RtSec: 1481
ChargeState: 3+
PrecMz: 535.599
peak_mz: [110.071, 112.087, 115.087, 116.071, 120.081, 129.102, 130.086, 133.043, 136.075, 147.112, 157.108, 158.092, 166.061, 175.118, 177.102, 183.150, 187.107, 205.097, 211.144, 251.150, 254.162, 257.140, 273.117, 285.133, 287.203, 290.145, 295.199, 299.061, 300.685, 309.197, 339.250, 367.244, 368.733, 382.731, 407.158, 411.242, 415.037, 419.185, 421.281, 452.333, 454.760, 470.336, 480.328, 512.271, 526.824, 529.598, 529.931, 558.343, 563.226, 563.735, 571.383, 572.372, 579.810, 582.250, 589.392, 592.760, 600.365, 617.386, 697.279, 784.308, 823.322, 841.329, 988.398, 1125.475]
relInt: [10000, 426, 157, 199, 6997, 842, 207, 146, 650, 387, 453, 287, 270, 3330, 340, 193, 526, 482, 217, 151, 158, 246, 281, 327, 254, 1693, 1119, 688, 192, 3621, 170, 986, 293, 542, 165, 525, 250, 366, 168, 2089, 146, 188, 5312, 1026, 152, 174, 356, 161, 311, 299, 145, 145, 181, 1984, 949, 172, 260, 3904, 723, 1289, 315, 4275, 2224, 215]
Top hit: RPIIHFGSDYEDR
Probability: 0.99
PTMs: none; Elemental formula: C71H105N21O22; Share of listed intensity explained: 88%; Backbone bonds with an ion: 11 of 12; Source protein: Major prion protein (PRNP, P04156); Residues: 136-148; Organism: Homo sapiens; Precursor neutral mass: 1603.775 Da; Order not shown by the fragments: R1-P2
Assigned peaks: imm(H) at 110.071, imm(R-NH3) at 112.087, imm(F) at 120.081, imm(Y) at 136.075, y_1-H2O at 157.108, y_1-NH3 at 158.092, y_1 at 175.118, internal FG-CO at 177.102, internal PI-CO at 183.150, internal FG at 205.097, internal PI at 211.144, internal IH at 251.150, b_2 at 254.162, internal HF-CO at 257.140, y_2-NH3 at 273.117, internal HF at 285.133, y_2 at 290.145, b_5-NH3++ at 300.685, b_5++ at 309.197, a_3 at 339.250, b_3 at 367.244, b_6++ at 382.731, internal FGSD at 407.158, b_7++ at 411.242, y_3 at 419.185, a_4 at 452.333, b_8++ at 454.760, b_4 at 480.328, b_9++ at 512.271, prec-H2O+++ at 529.598, y_9++ at 563.226, y_4 at 582.250, a_5 at 589.392, b_5-NH3 at 600.365, b_5 at 617.386, y_5 at 697.279, y_6 at 784.308, y_7-H2O at 823.322, y_7 at 841.329, y_8 at 988.398

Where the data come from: Organism of origin: Homo sapiens. Experimental condition: material: urine; clinical group: healthy; extract: protein fraction (ultrafiltration retentate, digested); fraction: fraction 7-9; method: LC-MS/MS, Q Exactive. Fragmentation | HCD.